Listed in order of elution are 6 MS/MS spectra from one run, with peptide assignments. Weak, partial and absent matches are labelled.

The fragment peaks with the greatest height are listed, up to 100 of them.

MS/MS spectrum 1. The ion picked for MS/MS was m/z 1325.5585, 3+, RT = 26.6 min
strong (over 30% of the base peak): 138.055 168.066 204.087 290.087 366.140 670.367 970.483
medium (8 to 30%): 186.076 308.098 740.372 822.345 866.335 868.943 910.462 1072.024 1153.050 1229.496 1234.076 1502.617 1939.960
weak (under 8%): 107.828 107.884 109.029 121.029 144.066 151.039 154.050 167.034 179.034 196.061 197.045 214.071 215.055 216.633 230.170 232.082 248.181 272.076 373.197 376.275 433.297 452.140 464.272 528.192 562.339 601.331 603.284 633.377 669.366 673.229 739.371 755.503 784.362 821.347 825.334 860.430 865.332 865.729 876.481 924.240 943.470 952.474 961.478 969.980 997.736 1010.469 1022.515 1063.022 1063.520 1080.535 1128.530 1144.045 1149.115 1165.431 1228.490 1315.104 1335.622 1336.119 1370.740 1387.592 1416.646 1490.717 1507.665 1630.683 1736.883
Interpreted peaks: 376.275 -> y1 +K[TMT6plex]; 433.297 -> y2 +G; 562.339 -> y3 +E; 633.377 -> y4 +A; 1022.515 -> y8; 464.272 -> b2 +[TMT6plex]-FS; 601.331 -> b3 +H; 138.055 -> HexNAc fragment oxonium; 144.066 -> HexNAc fragment oxonium; 168.066 -> HexNAc-2H2O oxonium; 186.076 -> HexNAc-H2O oxonium; 204.087 -> HexNAc oxonium; 290.087 -> NeuGc-H2O oxonium; 308.098 -> NeuGc oxonium; 366.140 -> HexHexNAc oxonium; 528.192 -> Hex2HexNAc oxonium; 868.943 -> Y0 2+; 970.483 -> Y1 2+; 1072.024 -> Y2 2+; 1153.050 -> Y3 2+; 1234.076 -> Y4 2+; 1315.104 -> Y5 2+; 1736.883 -> Y0; 1939.960 -> Y1; 230.170 -> tag ion
Plausible peptides:
1. [TMT6plex]-FSHN[Glycan:HexNAc4Hex5NeuGc2]GTC[Carbamidomethyl]AAEGK[TMT6plex] via the M+1 peak 90%
Mods: a TMT 6/10/11-plex tag on the N-terminus, an N-glycan of composition HexNAc4Hex5NeuGc2 on N4, carbamidomethylation on C7 and a TMT 6/10/11-plex tag on K12 | Molecular formula: C152[13C]8H255N25[15N]2O86S | Intensity explained: 67% | Order not shown by the fragments: F1-S2, G5-A8

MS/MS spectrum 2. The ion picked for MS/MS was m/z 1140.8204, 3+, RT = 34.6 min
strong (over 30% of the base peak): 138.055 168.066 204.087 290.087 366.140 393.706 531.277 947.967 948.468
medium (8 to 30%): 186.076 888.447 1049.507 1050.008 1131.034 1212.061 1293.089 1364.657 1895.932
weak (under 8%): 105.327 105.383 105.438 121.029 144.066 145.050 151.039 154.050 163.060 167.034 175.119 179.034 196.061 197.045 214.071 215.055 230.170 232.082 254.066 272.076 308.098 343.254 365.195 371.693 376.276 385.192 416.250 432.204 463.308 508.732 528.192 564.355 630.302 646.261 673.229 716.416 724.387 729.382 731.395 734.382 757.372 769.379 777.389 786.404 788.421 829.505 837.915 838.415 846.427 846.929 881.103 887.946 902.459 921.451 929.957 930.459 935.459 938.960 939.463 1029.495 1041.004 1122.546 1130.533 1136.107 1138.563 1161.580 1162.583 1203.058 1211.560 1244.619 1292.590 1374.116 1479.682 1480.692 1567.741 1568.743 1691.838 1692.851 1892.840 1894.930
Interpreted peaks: 376.276 -> y1 +K[TMT6plex]; 463.308 -> y2 +S; 564.355 -> y3 +T; 724.387 -> y4 +C[Carbamidomethyl]; 1161.580 -> y8; 416.250 -> b1 +[TMT6plex]-W; 531.277 -> b2 +D; 757.372 -> b4 +PE; 729.382 -> a4; 138.055 -> HexNAc fragment oxonium; 144.066 -> HexNAc fragment oxonium; 168.066 -> HexNAc-2H2O oxonium; 186.076 -> HexNAc-H2O oxonium; 204.087 -> HexNAc oxonium; 290.087 -> NeuGc-H2O oxonium; 308.098 -> NeuGc oxonium; 366.140 -> HexHexNAc oxonium; 528.192 -> Hex2HexNAc oxonium; 846.427 -> Y0 2+; 947.967 -> Y1 2+; 1049.507 -> Y2 2+; 1130.533 -> Y3 2+; 1211.560 -> Y4 2+; 1292.590 -> Y5 2+; 1691.838 -> Y0; 1894.930 -> Y1; 230.170 -> tag ion; 846.929 -> Y0 2+ 13C; 948.468 -> Y1 2+ 13C; 1050.008 -> Y2 2+ 13C; 1131.034 -> Y3 2+ 13C; 1162.583 -> y8 13C; 1212.061 -> Y4 2+ 13C; 1293.089 -> Y5 2+ 13C; 1692.851 -> Y0 13C; 1895.932 -> Y1 13C
Plausible peptides:
1. [TMT6plex]-WDPEPN[Glycan:HexNAc3Hex5NeuGc1]C[Carbamidomethyl]TSK[TMT6plex] via the M+2 peak 90%
Mods: a TMT 6/10/11-plex tag on the N-terminus, an N-glycan of composition HexNAc3Hex5NeuGc1 on N6, carbamidomethylation on C7 and a TMT 6/10/11-plex tag on K10 | Molecular formula: C133[13C]8H222N20[15N]2O72S | Intensity explained: 78% | Order not shown by the fragments: P3-E4, P5-N6

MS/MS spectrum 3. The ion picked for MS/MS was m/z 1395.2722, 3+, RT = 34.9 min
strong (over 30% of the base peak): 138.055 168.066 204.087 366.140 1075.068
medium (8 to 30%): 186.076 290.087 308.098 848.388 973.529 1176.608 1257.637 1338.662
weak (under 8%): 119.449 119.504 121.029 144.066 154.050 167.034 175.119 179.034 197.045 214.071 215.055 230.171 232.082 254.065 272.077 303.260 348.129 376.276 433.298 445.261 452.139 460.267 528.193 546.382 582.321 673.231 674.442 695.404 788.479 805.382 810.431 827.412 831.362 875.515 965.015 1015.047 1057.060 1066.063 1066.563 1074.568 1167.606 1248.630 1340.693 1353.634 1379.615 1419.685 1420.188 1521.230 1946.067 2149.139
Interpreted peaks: 376.276 -> y1 +K[TMT6plex]; 433.298 -> y2 +G; 546.382 -> y3 +I; 674.442 -> y4 +Q; 788.479 -> y5 +N; 875.515 -> y6 +S; 445.261 -> b2 +[TMT6plex]-SQ; 582.321 -> b3 +H; 695.404 -> b4 +L; 810.431 -> b5 +D; 138.055 -> HexNAc fragment oxonium; 144.066 -> HexNAc fragment oxonium; 168.066 -> HexNAc-2H2O oxonium; 186.076 -> HexNAc-H2O oxonium; 204.087 -> HexNAc oxonium; 290.087 -> NeuGc-H2O oxonium; 308.098 -> NeuGc oxonium; 366.140 -> HexHexNAc oxonium; 528.193 -> Hex2HexNAc oxonium; 973.529 -> Y0 2+; 1075.068 -> Y1 2+; 1176.608 -> Y2 2+; 1257.637 -> Y3 2+; 1338.662 -> Y4 2+; 1419.685 -> Y5 2+; 1946.067 -> Y0; 2149.139 -> Y1; 230.171 -> tag ion; 1420.188 -> Y5 2+ 13C
Plausible peptides:
1. [TMT6plex]-SQHLDN[Glycan:HexNAc4Hex5NeuGc2]FSNQIGK[TMT6plex] via the M+1 peak 90%
Mods: a TMT 6/10/11-plex tag on the N-terminus, an N-glycan of composition HexNAc4Hex5NeuGc2 on N6 and a TMT 6/10/11-plex tag on K13 | Molecular formula: C163[13C]8H274N28[15N]2O89 | Intensity explained: 83% | Order not shown by the fragments: S1-Q2, N6-F7

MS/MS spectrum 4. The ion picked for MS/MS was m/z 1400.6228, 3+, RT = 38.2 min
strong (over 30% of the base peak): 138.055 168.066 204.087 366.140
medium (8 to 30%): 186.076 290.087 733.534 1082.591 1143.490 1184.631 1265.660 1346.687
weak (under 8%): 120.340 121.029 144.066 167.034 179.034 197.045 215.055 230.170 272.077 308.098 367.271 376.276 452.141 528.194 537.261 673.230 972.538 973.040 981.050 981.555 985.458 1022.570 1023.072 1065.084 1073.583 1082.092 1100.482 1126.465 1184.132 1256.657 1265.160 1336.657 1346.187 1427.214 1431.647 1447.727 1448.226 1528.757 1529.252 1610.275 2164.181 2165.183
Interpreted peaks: 376.276 -> y1 +K[TMT6plex]; 733.534 -> y2 +K[TMT6plex]; 367.271 -> y2 2+; 138.055 -> HexNAc fragment oxonium; 144.066 -> HexNAc fragment oxonium; 168.066 -> HexNAc-2H2O oxonium; 186.076 -> HexNAc-H2O oxonium; 204.087 -> HexNAc oxonium; 290.087 -> NeuGc-H2O oxonium; 308.098 -> NeuGc oxonium; 366.140 -> HexHexNAc oxonium; 528.194 -> Hex2HexNAc oxonium; 981.050 -> Y0 2+; 1082.591 -> Y1 2+; 1184.132 -> Y2 2+; 1265.160 -> Y3 2+; 1346.187 -> Y4 2+; 1427.214 -> Y5 2+; 2164.181 -> Y1; 230.170 -> tag ion; 981.555 -> Y0 2+ 13C; 1184.631 -> Y2 2+ 13C; 1265.660 -> Y3 2+ 13C; 1346.687 -> Y4 2+ 13C; 2165.183 -> Y1 13C
Plausible peptides:
1. [TMT6plex]-EGN[Glycan:HexNAc4Hex5NeuGc2]FTSTFDK[TMT6plex]K[TMT6plex] via the M+2 peak 90%
Mods: a TMT 6/10/11-plex tag on the N-terminus, an N-glycan of composition HexNAc4Hex5NeuGc2 on N3, a TMT 6/10/11-plex tag on K10 and a TMT 6/10/11-plex tag on K11 | Molecular formula: C164[13C]12H280N23[15N]3O89 | Intensity explained: 85% | Order not shown by the fragments: E1-D9

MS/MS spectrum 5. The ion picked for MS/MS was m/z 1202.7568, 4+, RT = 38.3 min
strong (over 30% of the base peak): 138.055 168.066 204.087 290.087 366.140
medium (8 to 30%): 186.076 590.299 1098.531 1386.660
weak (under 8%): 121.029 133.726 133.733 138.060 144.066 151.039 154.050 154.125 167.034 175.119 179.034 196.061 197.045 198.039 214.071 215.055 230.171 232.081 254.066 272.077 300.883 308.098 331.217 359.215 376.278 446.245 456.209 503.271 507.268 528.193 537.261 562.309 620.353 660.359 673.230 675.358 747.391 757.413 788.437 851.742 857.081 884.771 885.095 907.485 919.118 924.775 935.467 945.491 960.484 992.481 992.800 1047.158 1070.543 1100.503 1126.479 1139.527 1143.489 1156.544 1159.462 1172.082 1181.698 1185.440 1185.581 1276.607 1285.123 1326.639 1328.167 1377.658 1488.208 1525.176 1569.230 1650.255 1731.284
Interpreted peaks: 175.119 -> y1 +R; 507.268 -> y4 +GFQ; 620.353 -> y5 +L; 757.413 -> y6 +H; 945.491 -> y8 +ST; 537.261 -> y13 3+; 359.215 -> b1 +[TMT6plex]-E; 446.245 -> b2 +S; 675.358 -> b4 +QT; 788.437 -> b5 +I; 960.484 -> b7 +GD; 1070.543 -> b8-H2O; 331.217 -> a1; 138.055 -> HexNAc fragment oxonium; 144.066 -> HexNAc fragment oxonium; 168.066 -> HexNAc-2H2O oxonium; 186.076 -> HexNAc-H2O oxonium; 204.087 -> HexNAc oxonium; 290.087 -> NeuGc-H2O oxonium; 308.098 -> NeuGc oxonium; 366.140 -> HexHexNAc oxonium; 528.193 -> Hex2HexNAc oxonium; 857.081 -> Y0 3+; 924.775 -> Y1 3+; 1100.503 -> Y4 3+; 1285.123 -> Y0 2+; 1386.660 -> Y1 2+; 1488.208 -> Y2 2+; 1569.230 -> Y3 2+; 1650.255 -> Y4 2+; 1731.284 -> Y5 2+; 230.171 -> tag ion
Plausible peptides:
1. [TMT6plex]-ESQTIGDQC[Carbamidomethyl]VYN[Glycan:HexNAc4Hex5NeuGc2]STHLGFQR via the M+2 peak 90%
Mods: a TMT 6/10/11-plex tag on the N-terminus, carbamidomethylation on C9 and an N-glycan of composition HexNAc4Hex5NeuGc2 on N12 | Molecular formula: C190[13C]4H306N37[15N]O100S | Intensity explained: 77% | Order not shown by the fragments: Q3-T4, G6-D7, Q8-N12, S13-T14, G17-Q19

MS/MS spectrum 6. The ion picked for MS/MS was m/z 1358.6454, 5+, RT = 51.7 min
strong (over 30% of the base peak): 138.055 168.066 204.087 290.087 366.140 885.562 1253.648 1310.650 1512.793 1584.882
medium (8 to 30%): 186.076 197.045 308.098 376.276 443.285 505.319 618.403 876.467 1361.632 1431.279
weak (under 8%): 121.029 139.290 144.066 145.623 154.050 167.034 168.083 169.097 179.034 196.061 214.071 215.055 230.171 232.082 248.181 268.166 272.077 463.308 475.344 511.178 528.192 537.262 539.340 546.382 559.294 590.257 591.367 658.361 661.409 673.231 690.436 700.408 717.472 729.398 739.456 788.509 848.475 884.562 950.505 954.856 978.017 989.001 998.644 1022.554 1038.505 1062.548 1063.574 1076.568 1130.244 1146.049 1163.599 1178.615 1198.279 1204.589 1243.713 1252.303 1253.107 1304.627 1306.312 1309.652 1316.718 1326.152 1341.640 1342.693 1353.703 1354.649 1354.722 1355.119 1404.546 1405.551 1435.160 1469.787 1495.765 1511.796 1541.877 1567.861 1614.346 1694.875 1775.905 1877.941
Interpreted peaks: no assignments
Plausible peptides: no reliable match

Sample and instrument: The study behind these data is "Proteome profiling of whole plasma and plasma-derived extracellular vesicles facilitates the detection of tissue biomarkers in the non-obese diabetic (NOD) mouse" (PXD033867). The analysed material came from Mus musculus. Plasma depleted of albumin, transferrin and IgG, TMT 10-plex labelled, peptides fractionated by HiRIEF (IPG 3-10), then LC-MS/MS on Q Exactive HF. The sample: strain: NOD; fraction: HiRIEF fraction 01. Enzyme: trypsin. The measurements used Q Exactive HF as the mass spectrometer and HCD for fragmentation.